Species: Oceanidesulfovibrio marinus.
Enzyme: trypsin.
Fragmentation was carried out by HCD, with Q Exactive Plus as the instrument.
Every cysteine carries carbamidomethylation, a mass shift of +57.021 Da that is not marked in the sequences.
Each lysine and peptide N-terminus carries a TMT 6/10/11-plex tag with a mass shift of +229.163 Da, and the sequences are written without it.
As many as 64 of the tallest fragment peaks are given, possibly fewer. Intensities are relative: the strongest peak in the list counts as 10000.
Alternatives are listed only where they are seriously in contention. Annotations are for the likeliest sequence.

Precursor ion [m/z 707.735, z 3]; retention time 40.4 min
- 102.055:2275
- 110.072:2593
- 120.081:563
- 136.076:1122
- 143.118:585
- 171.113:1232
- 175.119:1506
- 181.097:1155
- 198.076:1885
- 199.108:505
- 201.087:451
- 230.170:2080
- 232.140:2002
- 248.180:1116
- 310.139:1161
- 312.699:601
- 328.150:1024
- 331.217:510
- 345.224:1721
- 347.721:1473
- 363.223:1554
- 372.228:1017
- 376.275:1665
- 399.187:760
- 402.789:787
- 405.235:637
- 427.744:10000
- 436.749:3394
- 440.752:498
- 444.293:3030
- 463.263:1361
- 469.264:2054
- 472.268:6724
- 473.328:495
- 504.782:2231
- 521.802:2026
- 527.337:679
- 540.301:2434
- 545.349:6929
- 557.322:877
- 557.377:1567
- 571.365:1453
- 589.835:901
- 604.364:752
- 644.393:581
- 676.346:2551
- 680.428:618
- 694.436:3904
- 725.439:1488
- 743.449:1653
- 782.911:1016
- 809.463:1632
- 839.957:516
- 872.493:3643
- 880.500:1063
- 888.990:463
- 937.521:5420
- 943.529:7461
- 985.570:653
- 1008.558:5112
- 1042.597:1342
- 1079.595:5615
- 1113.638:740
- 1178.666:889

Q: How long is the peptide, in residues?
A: Peptide length = 19 residues.

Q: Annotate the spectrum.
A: {"175.12": "y1 +R", "232.14": "y2 +G", "345.22": "y3 +I", "557.38": "y5 +IV", "694.44": "y6 +H", "347.72": "y6 2+", "809.46": "y7 +D", "405.24": "y7 2+", "880.50": "y8 +A", "440.75": "y8 2+", "937.52": "y9 +G", "469.26": "y9 2+", "1008.56": "y10 +A", "504.78": "y10 2+", "1079.60": "y11 +A", "540.30": "y11 2+", "1178.67": "y12 +V", "589.84": "y12 2+", "331.22": "b1 +T", "545.35": "b3 +LT", "743.45": "b5 +PT", "872.49": "b6 +E", "943.53": "b7 +A", "1042.60": "b8 +V", "1113.64": "b9 +A", "782.91": "b14 2+", "888.99": "b16 2+ +IV", "527.34": "b3-H2O", "725.44": "b5-H2O", "143.12": "internal-AV-CO", "171.11": "internal-AV", "181.10": "internal-TP-H2O", "199.11": "internal-TP", "201.09": "internal-EA", "310.14": "internal-PTE-H2O", "328.15": "internal-PTE", "399.19": "internal-PTEA", "102.06": "E immonium", "110.07": "H immonium", "230.17": "tag ion"}

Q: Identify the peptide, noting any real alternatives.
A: TLTPTEAVAAGADHIVIGR
Confidence: almost certain

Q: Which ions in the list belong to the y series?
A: y1, y2, y3, y5, y6, y7, y8, y9, y10, y11 and y12.

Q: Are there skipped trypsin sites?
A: There are none.

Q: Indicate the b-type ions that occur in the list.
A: b1, b3, b5, b6, b7, b8, b9, b14 and b16.